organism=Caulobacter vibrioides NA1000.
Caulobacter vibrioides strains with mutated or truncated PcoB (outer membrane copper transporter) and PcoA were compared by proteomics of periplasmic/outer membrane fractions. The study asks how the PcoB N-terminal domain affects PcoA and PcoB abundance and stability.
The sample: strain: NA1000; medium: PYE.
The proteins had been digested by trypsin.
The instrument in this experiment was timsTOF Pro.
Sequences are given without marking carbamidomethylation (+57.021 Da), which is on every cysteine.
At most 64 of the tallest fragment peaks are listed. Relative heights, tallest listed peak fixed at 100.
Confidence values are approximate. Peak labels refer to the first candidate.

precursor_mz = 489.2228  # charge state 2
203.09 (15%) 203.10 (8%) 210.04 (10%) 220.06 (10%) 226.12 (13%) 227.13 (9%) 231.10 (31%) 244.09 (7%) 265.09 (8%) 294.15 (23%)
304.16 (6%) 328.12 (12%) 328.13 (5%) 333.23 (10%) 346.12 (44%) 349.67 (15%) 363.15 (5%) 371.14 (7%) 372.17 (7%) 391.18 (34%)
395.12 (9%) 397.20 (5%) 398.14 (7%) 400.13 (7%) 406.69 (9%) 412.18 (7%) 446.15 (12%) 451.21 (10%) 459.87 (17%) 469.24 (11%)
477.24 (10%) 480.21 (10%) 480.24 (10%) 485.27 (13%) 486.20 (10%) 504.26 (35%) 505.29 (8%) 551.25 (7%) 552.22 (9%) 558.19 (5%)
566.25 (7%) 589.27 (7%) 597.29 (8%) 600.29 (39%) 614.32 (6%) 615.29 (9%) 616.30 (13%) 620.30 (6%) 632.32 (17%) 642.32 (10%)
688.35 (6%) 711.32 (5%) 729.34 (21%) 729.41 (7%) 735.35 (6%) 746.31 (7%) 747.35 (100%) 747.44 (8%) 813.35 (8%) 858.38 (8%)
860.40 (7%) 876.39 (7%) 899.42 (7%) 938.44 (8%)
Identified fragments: 203.10 a2; 231.10 b2; 244.09 internal-DQ; 328.12 b3-H2O; 346.12 b3; 349.67 b6-NH3(2+); 391.18 y3; 406.69 b7-H2O(2+); 480.21 precursor-H2O(2+); 485.27 internal-DQLK; 504.26 y4; 614.32 y5-H2O; 615.29 y5-NH3; 632.32 y5; 729.34 y6-H2O; 747.35 y6; 813.35 b7-NH3; 858.38 y7-H2O; 876.39 y7
Proposed peptide: TEDQLKDE - firm, 99%
Formula: C39H64N10O19 | Bond coverage: 5 of 7 | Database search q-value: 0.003 | Source protein: Trigger factor (tig, B8GX17) | Organism: Caulobacter vibrioides | Peptide ends: one end was not made by the enzyme | Order not shown by the fragments: K6-E8